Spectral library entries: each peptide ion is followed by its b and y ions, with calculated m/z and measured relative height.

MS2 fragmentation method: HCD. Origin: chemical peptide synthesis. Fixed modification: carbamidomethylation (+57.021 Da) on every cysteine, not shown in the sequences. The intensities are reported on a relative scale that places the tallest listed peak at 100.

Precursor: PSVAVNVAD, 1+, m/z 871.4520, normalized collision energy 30
185.092 16 b(2)
284.160 34 b(3)
355.198 100 b(4)
454.266 48 b(5)
568.309 37 b(6)
667.377 47 b(7)
738.414 4 b(8)

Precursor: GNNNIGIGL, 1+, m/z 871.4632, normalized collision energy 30
132.102 8 y(1)
172.072 9 b(2)
286.115 24 b(3)
400.158 51 b(4)
472.313 9 y(5)
513.242 100 b(5)
570.263 36 b(6)
683.347 29 b(7)
740.369 16 b(8)

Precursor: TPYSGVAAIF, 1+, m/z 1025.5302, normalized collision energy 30
199.108 18 b(2)
362.171 33 b(3)
449.203 34 b(4)
506.225 53 b(5)
605.293 81 b(6)
676.330 81 b(7)
747.367 100 b(8)
860.451 20 b(9)

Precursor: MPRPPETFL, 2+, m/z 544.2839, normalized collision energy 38
132.102 45 y(1)
241.631 4 b(4)^2+
279.170 43 y(2)
354.679 7 b(6)^2+
385.202 44 b(3)
405.202 4 b(7)^2+
482.254 3 b(4)
606.313 3 y(5)
703.366 21 y(6)
708.350 100 b(6)
809.397 98 b(7)
859.467 11 y(7)
956.520 60 y(8)

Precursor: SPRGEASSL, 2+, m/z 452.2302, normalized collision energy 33
132.102 100 y(1)
185.092 1 b(2)
219.134 88 y(2)
264.132 6 b(5)^2+
299.651 7 b(6)^2+
306.166 3 y(3)
341.193 10 b(3)
343.167 4 b(7)^2+
386.683 2 b(8)^2+
398.215 3 b(4)
527.257 55 b(5)
598.294 78 b(6)
685.326 100 b(7)
719.368 3 y(7)
772.358 84 b(8)
816.421 1 y(8)